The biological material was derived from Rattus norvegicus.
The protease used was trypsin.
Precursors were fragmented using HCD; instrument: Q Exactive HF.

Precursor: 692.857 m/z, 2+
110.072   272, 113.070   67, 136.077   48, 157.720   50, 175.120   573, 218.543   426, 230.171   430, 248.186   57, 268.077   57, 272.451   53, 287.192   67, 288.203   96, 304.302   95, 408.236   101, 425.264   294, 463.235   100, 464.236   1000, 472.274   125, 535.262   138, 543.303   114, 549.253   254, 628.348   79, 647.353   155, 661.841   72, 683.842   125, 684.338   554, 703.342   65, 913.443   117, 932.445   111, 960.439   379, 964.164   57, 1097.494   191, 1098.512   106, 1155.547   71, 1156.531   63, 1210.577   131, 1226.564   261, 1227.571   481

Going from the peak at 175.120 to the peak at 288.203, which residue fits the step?
The gap equals 113.083 and corresponds to leucine or isoleucine (L/I), which has a residue mass of 113.084.

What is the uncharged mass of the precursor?
1383.699 Da, found by subtracting 1.00728 from the m/z and multiplying the difference by 2.

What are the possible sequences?
  [TMT6plex]-GNAAC[Carbamidomethyl]QEHLR	0.90

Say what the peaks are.
y1	175.120
y2	288.203
y3	425.264
y7	913.443
y9	1098.512
b1	287.192
b3	472.274
b4	543.303
b5	703.342
b7	960.439
b8	1097.494
b8 2+	549.253
b9	1210.577
y3-NH3	408.236
a7	932.445
precursor-H2O 2+	683.842
precursor-NH3 2+	684.338
immonium H	110.072
cleaved tag	230.171

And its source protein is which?
Bifunctional glutamate/proline--tRNA ligase (Eprs1, A0A8I6GJ92), residues 130 to 139; it is shared, with other genes numbering 1.